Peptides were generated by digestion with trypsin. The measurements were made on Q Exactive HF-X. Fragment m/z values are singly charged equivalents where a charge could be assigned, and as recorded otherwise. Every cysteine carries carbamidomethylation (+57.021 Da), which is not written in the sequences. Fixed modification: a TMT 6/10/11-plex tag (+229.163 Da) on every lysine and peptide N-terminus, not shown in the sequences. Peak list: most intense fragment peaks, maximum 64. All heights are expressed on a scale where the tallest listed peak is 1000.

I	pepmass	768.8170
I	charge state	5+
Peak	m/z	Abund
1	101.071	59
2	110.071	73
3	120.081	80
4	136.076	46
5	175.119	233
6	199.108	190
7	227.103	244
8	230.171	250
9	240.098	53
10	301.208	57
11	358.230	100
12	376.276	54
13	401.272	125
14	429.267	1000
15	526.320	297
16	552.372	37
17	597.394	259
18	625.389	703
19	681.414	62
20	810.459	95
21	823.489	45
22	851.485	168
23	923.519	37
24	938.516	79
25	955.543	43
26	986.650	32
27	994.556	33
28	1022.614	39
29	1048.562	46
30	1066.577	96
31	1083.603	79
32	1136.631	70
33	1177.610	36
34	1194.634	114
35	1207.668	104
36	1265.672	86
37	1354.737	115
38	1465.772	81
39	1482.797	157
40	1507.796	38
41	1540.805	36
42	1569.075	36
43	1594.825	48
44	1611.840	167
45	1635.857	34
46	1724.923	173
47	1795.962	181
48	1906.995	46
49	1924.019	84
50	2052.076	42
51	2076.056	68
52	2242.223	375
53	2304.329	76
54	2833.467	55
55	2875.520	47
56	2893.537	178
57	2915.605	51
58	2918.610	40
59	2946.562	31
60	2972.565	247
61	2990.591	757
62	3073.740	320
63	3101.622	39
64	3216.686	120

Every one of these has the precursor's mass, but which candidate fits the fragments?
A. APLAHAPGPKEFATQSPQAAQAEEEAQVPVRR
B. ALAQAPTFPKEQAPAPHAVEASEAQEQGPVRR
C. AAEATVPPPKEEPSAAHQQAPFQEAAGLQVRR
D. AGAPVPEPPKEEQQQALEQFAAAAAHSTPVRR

AGAPVPEPPKEEQQQALEQFAAAAAHSTPVRR, labeled D. Matched b and y ions stand at 4 for A, 2 for B, 3 for C and 18 for D.

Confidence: almost certain, 99%
Marked peaks: {"immonium Q": 101.071, "immonium H": 110.071, "immonium F": 120.081, "y1": 175.119, "internal TP": 199.108, "internal PE": 227.103, "tag ion": 230.171, "b1": 301.208, "b2": 358.230, "a3": 401.272, "b3": 429.267, "b4": 526.320, "internal PPK": 552.372, "a5": 597.394, "b5": 625.389, "internal EPPK": 681.414, "internal PPKEE": 810.459, "a7": 823.489, "b7": 851.485, "y8": 923.519, "internal PPKEEQ": 938.516, "y9": 994.556, "y10-NH3": 1048.562, "y11": 1136.631, "y12": 1207.668, "y13": 1354.737, "y14-NH3": 1465.772, "y14": 1482.797, "y15-NH3": 1594.825, "y15": 1611.840, "y16": 1724.923, "y17": 1795.962, "y18-NH3": 1906.995, "y18": 1924.019, "y19": 2052.076, "y24-NH3": 2875.520, "y25-NH3": 2972.565, "y26-NH3": 3101.622}